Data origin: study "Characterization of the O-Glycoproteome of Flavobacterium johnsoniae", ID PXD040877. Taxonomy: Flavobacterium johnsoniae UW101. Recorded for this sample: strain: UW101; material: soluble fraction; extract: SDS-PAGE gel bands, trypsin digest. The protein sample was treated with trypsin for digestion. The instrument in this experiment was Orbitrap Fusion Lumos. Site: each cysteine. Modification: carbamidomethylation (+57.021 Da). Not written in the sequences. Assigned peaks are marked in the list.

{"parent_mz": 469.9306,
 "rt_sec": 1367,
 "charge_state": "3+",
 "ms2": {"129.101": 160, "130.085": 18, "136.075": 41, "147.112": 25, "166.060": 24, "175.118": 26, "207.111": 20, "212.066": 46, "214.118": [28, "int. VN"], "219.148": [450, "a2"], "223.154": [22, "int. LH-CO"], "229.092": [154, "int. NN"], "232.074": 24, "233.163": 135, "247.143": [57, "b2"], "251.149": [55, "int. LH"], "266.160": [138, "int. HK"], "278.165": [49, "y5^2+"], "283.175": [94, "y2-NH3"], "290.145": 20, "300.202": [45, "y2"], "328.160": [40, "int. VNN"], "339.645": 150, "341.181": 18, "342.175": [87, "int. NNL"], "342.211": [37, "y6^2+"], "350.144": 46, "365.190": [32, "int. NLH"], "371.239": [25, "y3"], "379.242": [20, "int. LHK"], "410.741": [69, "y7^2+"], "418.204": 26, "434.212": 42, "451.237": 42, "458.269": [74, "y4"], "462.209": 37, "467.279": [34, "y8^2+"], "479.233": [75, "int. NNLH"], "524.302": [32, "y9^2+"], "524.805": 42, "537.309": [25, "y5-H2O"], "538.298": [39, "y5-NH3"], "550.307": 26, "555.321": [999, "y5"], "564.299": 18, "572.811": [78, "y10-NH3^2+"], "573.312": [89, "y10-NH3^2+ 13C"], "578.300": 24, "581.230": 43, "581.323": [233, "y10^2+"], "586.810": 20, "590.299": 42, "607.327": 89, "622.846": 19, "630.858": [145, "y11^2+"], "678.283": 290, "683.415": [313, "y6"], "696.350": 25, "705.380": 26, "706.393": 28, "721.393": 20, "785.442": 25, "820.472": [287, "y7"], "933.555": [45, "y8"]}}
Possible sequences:
1. FVNNLHKPSAPR(+28.03), 0.80